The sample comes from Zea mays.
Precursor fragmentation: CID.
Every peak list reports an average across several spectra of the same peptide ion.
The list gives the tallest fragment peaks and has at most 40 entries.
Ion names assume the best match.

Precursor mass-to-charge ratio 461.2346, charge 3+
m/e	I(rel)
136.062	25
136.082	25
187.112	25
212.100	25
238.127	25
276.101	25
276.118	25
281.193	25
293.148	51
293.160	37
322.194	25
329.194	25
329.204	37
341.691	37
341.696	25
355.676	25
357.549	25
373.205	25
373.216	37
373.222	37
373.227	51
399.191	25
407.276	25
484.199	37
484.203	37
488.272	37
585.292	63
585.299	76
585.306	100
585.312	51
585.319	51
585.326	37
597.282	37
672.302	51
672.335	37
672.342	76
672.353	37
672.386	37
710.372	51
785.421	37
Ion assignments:
| m/z | ion |
|---|---|
| 373.222 | y3 |
| 187.112 | y3(2+) |
| 585.299 | y5 |
| 293.148 | y5(2+) |
| 672.335 | y6 |
| 785.421 | y7 |
| 276.101 | b2 |
| 484.199 | b4 |
| 597.282 | b5 |
| 710.372 | b6 |
| 355.676 | b6(2+) |
| 399.191 | b7(2+) |
| 212.100 | b2-CH4SO |
Rank 1: M[Oxidation]QAHLISPDTPR, confident, 99%
Modified residues: oxidation on M1
Elemental formula: C58H96N18O19S
Matched intensity: 32%
Bonds covered: 6 of 11
Order not shown by the fragments: M1-Q2, A3-H4, P8-D9, T10-R12